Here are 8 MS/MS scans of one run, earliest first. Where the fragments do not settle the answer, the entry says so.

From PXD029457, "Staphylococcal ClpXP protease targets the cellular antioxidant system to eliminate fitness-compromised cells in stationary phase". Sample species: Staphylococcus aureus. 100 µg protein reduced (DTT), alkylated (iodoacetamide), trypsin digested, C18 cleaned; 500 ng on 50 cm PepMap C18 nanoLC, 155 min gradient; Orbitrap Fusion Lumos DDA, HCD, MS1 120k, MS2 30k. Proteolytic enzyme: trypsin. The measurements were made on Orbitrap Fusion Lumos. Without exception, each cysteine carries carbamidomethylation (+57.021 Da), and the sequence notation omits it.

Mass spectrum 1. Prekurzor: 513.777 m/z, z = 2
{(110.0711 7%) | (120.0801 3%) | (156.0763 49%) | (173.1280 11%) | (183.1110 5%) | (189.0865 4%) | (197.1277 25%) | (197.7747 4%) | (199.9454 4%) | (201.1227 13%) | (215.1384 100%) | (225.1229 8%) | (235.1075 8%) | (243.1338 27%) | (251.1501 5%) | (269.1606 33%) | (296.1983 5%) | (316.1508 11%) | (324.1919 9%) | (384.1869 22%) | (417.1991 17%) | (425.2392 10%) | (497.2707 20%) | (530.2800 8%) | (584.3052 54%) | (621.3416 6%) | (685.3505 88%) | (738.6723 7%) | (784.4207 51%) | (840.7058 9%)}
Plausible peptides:
1. EIVTSLDLH [confident]
Formula: C45H75N11O16
Residues whose order the peaks leave open: E1-I2
Marked peaks:
{(110.0711 7%) = imm. H | (120.0801 3%) = ? | (156.0763 49%) = y1 | (173.1280 11%) = int(VT-CO) | (183.1110 5%) = int(VT-H2O) | (189.0865 4%) = int(TS) | (197.1277 25%) = ? | (197.7747 4%) = ? | (199.9454 4%) = ? | (201.1227 13%) = int(VT) | (215.1384 100%) = a2 | (225.1229 8%) = b2-H2O | (235.1075 8%) = ? | (243.1338 27%) = b2 | (251.1501 5%) = y2-H2O | (269.1606 33%) = y2 | (296.1983 5%) = ? | (316.1508 11%) = int(SLD) | (324.1919 9%) = b3-H2O | (384.1869 22%) = y3 | (417.1991 17%) = int(TSLD) | (425.2392 10%) = b4-H2O | (497.2707 20%) = y4 | (530.2800 8%) = b5 | (584.3052 54%) = y5 | (621.3416 6%) = ? | (685.3505 88%) = y6 | (738.6723 7%) = ? | (784.4207 51%) = y7 | (840.7058 9%) = ?}

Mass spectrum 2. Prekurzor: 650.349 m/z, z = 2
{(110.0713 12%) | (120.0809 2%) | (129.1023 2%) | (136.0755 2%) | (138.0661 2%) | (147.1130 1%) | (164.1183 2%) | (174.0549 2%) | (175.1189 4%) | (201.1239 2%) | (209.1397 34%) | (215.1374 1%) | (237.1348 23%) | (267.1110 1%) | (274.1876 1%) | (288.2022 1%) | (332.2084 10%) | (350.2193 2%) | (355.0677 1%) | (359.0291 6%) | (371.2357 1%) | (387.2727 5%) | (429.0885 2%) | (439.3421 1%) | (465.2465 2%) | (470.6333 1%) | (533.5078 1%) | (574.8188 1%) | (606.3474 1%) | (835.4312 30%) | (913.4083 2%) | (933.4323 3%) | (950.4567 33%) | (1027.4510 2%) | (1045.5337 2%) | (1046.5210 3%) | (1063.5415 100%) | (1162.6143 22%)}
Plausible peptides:
1. HVLN(+0.98)GEFDLVR [probable]
Formula: C58H90N16O18
Residues whose order the peaks leave open: G5-D8
Marked peaks:
{(110.0713 12%) = imm. H | (120.0809 2%) = imm. F | (129.1023 2%) = ? | (136.0755 2%) = ? | (138.0661 2%) = ? | (147.1130 1%) = ? | (164.1183 2%) = ? | (174.0549 2%) = ? | (175.1189 4%) = y1 | (201.1239 2%) = ? | (209.1397 34%) = a2 | (215.1374 1%) = ? | (237.1348 23%) = b2 | (267.1110 1%) = ? | (274.1876 1%) = y2 | (288.2022 1%) = ? | (332.2084 10%) = b3-H2O | (350.2193 2%) = b3 | (355.0677 1%) = ? | (359.0291 6%) = ? | (371.2357 1%) = ? | (387.2727 5%) = y3 | (429.0885 2%) = ? | (439.3421 1%) = ? | (465.2465 2%) = b4 | (470.6333 1%) = ? | (533.5078 1%) = ? | (574.8188 1%) = ? | (606.3474 1%) = ? | (835.4312 30%) = y7 | (913.4083 2%) = b8 | (933.4323 3%) = y8-NH3 | (950.4567 33%) = y8 | (1027.4510 2%) = ? | (1045.5337 2%) = y9-H2O | (1046.5210 3%) = y9-NH3 | (1063.5415 100%) = y9 | (1162.6143 22%) = y10}

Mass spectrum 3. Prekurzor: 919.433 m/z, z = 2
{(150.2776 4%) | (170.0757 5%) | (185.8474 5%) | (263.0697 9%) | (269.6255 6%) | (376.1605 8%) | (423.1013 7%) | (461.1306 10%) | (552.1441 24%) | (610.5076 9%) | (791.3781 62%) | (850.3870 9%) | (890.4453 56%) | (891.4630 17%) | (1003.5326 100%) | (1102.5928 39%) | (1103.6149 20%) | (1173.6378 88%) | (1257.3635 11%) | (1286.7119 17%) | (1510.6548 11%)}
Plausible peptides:
1. M(+15.99)DCEIAVIVGGGNIW(+31.99)R [probable]
Formula: C77H124N22O26S2
Protein: Uridylate kinase (pyrH, P65935)
Residues whose order the peaks leave open: M1-D2, G10-R16
Marked peaks:
{(150.2776 4%) = ? | (170.0757 5%) = ? | (185.8474 5%) = ? | (263.0697 9%) = b2 | (269.6255 6%) = ? | (376.1605 8%) = y2-NH3 | (423.1013 7%) = b3 | (461.1306 10%) = ? | (552.1441 24%) = b4 | (610.5076 9%) = ? | (791.3781 62%) = y7 | (850.3870 9%) = ? | (890.4453 56%) = y8 | (891.4630 17%) = ? | (1003.5326 100%) = y9 | (1102.5928 39%) = y10 | (1103.6149 20%) = ? | (1173.6378 88%) = y11 | (1257.3635 11%) = ? | (1286.7119 17%) = y12 | (1510.6548 11%) = ?}

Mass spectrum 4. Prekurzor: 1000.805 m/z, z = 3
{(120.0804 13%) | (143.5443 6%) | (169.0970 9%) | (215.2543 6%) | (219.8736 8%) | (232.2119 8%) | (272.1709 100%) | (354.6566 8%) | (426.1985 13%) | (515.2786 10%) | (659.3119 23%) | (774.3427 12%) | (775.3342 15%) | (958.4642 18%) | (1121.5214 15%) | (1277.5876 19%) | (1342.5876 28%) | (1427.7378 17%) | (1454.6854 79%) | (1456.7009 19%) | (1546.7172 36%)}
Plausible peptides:
1. NVLHPM(+15.99)GWDAFGLPAEQYALDTGNDPR [possible]
2. NVLHPMGW(+15.99)DAFGLPAEQYALDTGNDPR [unlikely]
Positional isomers that this scan does not fully resolve.
Marked peaks (best match):
{(120.0804 13%) = imm. F | (143.5443 6%) = ? | (169.0970 9%) = int(PA) | (215.2543 6%) = ? | (219.8736 8%) = ? | (232.2119 8%) = ? | (272.1709 100%) = y2 | (354.6566 8%) = ? | (426.1985 13%) = int(PAEQ) | (515.2786 10%) = ? | (659.3119 23%) = y6 | (774.3427 12%) = y7 | (775.3342 15%) = ? | (958.4642 18%) = y9 | (1121.5214 15%) = y10 | (1277.5876 19%) = ? | (1342.5876 28%) = ? | (1427.7378 17%) = ? | (1454.6854 79%) = b13 | (1456.7009 19%) = ? | (1546.7172 36%) = y14}

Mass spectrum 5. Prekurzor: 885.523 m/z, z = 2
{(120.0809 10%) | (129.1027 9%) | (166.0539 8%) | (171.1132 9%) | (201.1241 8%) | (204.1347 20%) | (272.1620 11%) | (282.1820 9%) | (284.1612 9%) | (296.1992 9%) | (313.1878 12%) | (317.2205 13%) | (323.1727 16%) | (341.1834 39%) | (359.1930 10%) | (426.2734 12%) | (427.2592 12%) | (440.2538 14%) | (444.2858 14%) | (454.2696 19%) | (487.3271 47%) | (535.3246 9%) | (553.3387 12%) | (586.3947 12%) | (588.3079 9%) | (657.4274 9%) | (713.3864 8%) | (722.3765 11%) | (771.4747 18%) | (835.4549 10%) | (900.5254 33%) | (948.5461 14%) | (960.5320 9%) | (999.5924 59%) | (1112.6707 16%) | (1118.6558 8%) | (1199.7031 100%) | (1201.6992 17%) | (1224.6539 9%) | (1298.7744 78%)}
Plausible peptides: no confident match

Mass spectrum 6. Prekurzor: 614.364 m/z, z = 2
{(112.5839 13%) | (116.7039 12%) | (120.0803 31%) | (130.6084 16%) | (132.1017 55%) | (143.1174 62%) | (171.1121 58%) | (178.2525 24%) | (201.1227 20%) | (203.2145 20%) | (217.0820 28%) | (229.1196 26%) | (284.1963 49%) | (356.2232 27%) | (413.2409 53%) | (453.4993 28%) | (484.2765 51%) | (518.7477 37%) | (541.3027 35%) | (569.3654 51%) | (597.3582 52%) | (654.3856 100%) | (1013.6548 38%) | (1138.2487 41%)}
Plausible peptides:
1. AVLELAGITDIL [confident]
Formula: C56H98N12O18
Protein: Small ribosomal subunit protein uS5 (rpsE, P66578)
Residues whose order the peaks leave open: A1-V2, L5-A6, I8-I11
Marked peaks:
{(112.5839 13%) = ? | (116.7039 12%) = ? | (120.0803 31%) = ? | (130.6084 16%) = ? | (132.1017 55%) = y1 | (143.1174 62%) = a2 | (171.1121 58%) = b2 | (178.2525 24%) = ? | (201.1227 20%) = int(DI-CO) | (203.2145 20%) = ? | (217.0820 28%) = int(TD) | (229.1196 26%) = int(DI) | (284.1963 49%) = b3 | (356.2232 27%) = ? | (413.2409 53%) = b4 | (453.4993 28%) = ? | (484.2765 51%) = ? | (518.7477 37%) = ? | (541.3027 35%) = ? | (569.3654 51%) = a6 | (597.3582 52%) = b6 | (654.3856 100%) = b7 | (1013.6548 38%) = ? | (1138.2487 41%) = ?}

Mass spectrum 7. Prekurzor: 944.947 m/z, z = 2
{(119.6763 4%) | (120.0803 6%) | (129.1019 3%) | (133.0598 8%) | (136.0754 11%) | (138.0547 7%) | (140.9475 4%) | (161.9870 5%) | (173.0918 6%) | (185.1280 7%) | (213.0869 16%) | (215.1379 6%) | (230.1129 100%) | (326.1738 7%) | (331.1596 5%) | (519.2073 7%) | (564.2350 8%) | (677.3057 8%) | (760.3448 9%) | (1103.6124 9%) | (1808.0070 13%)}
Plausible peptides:
1. ATEDFIFDTILETYPN [probable]
Formula: C87H125N17O30
Residues whose order the peaks leave open: A1-T2, E3-F5, F7-Y14
Marked peaks:
{(119.6763 4%) = ? | (120.0803 6%) = imm. F | (129.1019 3%) = ? | (133.0598 8%) = y1 | (136.0754 11%) = imm. Y | (138.0547 7%) = ? | (140.9475 4%) = ? | (161.9870 5%) = ? | (173.0918 6%) = b2 | (185.1280 7%) = ? | (213.0869 16%) = y2-NH3 | (215.1379 6%) = int(TI) | (230.1129 100%) = y2 | (326.1738 7%) = ? | (331.1596 5%) = ? | (519.2073 7%) = ? | (564.2350 8%) = b5 | (677.3057 8%) = b6 | (760.3448 9%) = ? | (1103.6124 9%) = ? | (1808.0070 13%) = ?}

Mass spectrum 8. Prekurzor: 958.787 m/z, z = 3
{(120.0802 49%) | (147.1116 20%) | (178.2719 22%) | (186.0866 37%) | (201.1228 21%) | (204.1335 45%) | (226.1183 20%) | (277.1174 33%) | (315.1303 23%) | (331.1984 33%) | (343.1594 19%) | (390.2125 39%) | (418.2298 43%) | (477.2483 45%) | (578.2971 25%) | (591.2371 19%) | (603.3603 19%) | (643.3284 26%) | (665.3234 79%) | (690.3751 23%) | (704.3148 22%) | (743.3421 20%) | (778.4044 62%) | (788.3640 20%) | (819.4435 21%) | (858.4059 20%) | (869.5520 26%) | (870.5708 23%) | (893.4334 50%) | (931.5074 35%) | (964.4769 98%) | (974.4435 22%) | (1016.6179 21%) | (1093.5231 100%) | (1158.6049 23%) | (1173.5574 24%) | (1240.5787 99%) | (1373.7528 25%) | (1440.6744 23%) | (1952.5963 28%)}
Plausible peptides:
1. GQEFEIATIN(+0.98)DLTEAFEADLSTSWGK isolated at M+1 [probable]
Formula: C127H189N29O47
Residues whose order the peaks leave open: G1-Q2, F4-E5, A7-T13, E14-A15
Marked peaks:
{(120.0802 49%) = imm. F | (147.1116 20%) = y1 | (178.2719 22%) = ? | (186.0866 37%) = b2 | (201.1228 21%) = int(LS) | (204.1335 45%) = y2 | (226.1183 20%) = ? | (277.1174 33%) = int(EF) | (315.1303 23%) = b3 | (331.1984 33%) = ? | (343.1594 19%) = ? | (390.2125 39%) = y3 | (418.2298 43%) = ? | (477.2483 45%) = y4 | (578.2971 25%) = y5 | (591.2371 19%) = b5 | (603.3603 19%) = ? | (643.3284 26%) = ? | (665.3234 79%) = y6 | (690.3751 23%) = ? | (704.3148 22%) = b6 | (743.3421 20%) = ? | (778.4044 62%) = y7 | (788.3640 20%) = ? | (819.4435 21%) = ? | (858.4059 20%) = b8-H2O | (869.5520 26%) = ? | (870.5708 23%) = ? | (893.4334 50%) = y8 | (931.5074 35%) = ? | (964.4769 98%) = y9 | (974.4435 22%) = ? | (1016.6179 21%) = ? | (1093.5231 100%) = y10 | (1158.6049 23%) = ? | (1173.5574 24%) = ? | (1240.5787 99%) = y11 | (1373.7528 25%) = ? | (1440.6744 23%) = y13 | (1952.5963 28%) = ?}